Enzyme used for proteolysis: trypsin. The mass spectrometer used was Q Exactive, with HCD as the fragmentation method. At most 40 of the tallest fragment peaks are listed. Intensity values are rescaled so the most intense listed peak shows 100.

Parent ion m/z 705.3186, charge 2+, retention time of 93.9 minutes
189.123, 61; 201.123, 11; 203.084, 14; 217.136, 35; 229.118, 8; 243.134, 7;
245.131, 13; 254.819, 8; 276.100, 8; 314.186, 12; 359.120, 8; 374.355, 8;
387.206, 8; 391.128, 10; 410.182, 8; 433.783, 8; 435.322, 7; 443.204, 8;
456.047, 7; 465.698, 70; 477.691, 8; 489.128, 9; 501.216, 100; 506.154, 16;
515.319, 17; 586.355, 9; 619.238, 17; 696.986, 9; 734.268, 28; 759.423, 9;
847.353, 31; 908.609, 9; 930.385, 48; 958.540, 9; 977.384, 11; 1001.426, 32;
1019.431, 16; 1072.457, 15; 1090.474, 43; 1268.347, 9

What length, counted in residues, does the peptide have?
Peptide length = 13 residues.

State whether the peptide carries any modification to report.
Yes, it bears oxidation on M3.

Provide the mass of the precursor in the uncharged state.
1408.623 Da. Working: subtract the proton mass 1.00728 from the m/z, then multiply by 2.

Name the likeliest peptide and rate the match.
DLM[Oxidation]QDDITAAMLG
Chance of being right: 0.99
Next best: n/a

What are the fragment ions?
189.123 -> y2, 201.123 -> a2, 203.084 -> internal AM, 217.136 -> internal ML-CO, 229.118 -> b2, 245.131 -> internal ML, 276.100 -> internal M[Oxidation]Q, 359.120 -> internal QDD, 387.206 -> internal AAML, 391.128 -> internal M[Oxidation]QD, 506.154 -> internal M[Oxidation]QDD, 619.238 -> b5, 734.268 -> b6, 847.353 -> b7, 930.385 -> b8-H2O, 1001.426 -> b9-H2O, 1019.431 -> b9, 1072.457 -> b10-H2O, 1090.474 -> b10

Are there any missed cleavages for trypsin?
Zero missed sites.